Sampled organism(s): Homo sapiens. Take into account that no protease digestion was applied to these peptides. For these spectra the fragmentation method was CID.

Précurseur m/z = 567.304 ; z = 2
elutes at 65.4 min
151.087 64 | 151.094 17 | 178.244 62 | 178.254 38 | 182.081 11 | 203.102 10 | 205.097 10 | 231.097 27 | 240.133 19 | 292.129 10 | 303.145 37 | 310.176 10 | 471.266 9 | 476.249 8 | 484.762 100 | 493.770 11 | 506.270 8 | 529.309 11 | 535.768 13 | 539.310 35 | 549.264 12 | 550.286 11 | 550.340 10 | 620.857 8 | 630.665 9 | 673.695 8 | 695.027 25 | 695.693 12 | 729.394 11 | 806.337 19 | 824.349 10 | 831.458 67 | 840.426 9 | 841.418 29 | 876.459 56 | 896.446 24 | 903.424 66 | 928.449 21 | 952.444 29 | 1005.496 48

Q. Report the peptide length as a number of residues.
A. Residue count: 9.

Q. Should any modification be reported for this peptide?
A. No, there is none to report.

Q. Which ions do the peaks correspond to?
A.
- y2 +HF, 303.15
- y4 +IL, 529.31
- y6 +AE, 729.39
- y7 +F, 876.46
- y8 +E, 1005.50
- b4, 476.25
- b7 +EIL, 831.46
- b8++ +H, 484.76
- b2-H2O, 240.13

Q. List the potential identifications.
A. KEFAEILHF
Certainty: secure
Alternative assignments: -

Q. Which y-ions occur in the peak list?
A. y2, y4, y6, y7 and y8.

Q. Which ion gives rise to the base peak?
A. At m/z 484.762 the ion is b8++, which denotes the first 8 residues (KEFAEILH), charge 2+.

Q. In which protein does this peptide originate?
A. CYFIP-related Rac1 interactor A (CYRIA, Q9H0Q0), residues 129 to 137.